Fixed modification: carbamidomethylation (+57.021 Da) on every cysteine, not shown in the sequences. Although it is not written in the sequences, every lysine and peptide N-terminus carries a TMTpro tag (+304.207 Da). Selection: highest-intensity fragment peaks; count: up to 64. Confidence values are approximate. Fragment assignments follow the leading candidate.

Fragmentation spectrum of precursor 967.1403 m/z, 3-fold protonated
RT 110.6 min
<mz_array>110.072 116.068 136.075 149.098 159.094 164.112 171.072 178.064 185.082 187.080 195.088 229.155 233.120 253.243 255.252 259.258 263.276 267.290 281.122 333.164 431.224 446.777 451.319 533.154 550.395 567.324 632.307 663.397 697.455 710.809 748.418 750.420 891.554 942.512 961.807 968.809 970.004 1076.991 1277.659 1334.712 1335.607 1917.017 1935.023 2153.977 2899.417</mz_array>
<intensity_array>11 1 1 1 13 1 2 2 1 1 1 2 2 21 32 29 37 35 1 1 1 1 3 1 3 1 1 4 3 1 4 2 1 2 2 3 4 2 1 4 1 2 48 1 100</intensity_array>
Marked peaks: H immonium at 110.072; W immonium at 159.094; y1 at 451.319; y2 at 550.395; y3 at 697.455; b5 at 748.418; y5 at 891.554; y9 at 1277.659; y10 at 1334.712; parent at 2899.417
Top hit: VGTGEPCCDWVGEEGAGHFVK [90%]
Calculated monoisotopic mass: 2898.3926 Da
Error: +2.2 ppm
Backbone bonds with an ion: 7 of 20
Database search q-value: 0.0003
Measured neutral mass: 2898.399 Da
Stretches of unproven order: V1-E5, P6-V11, E13-A16, G17-H18

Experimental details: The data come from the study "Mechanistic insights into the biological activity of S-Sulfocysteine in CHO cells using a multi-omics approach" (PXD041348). Sample: Cricetulus griseus. The peptides come from proteins digested with trypsin. Instrument: timsTOF Pro.